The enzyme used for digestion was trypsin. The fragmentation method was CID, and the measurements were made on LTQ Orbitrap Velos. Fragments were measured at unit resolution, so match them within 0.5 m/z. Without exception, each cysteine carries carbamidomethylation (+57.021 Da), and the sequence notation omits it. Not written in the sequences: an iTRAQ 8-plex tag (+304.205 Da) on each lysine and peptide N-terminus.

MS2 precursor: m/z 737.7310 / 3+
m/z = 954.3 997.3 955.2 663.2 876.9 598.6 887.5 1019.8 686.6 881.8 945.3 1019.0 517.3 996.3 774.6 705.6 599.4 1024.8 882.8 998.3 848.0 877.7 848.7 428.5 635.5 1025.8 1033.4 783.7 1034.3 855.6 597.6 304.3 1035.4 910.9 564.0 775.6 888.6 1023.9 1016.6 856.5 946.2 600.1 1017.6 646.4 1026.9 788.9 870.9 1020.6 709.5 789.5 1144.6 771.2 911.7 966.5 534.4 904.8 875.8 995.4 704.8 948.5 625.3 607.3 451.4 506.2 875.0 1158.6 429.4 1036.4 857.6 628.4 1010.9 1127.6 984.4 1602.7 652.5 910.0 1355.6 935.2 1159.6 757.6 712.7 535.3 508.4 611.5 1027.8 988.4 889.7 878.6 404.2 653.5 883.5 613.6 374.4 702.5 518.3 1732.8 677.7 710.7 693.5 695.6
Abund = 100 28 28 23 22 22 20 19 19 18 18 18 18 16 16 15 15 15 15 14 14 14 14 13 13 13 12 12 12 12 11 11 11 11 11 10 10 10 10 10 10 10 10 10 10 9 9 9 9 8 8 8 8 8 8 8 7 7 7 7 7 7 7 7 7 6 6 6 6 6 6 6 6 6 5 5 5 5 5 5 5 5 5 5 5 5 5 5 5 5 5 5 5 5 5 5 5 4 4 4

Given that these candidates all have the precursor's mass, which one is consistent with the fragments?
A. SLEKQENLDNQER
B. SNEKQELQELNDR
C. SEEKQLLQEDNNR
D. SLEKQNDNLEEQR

(B)
b and y ions that find a matching peak: 10 for A, 19 for B, 7 for C and 8 for D.

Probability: 99%
Peaks accounted for: y3 404.2, b2 506.2, y4 517.3, y4 M+1 518.3, b4++ 534.4, b5++ 598.6, y5-H2O 628.4, b3 635.5, y5 646.4, b6++ 663.2, y6 774.6, b8++ 783.7, y10++ 788.9, b9++ 848.0, y7 887.5, y7 M+1 888.6, b10++ 904.8, y12++ 910.9, y8 1016.6, b12++ 1019.0, y9 1144.6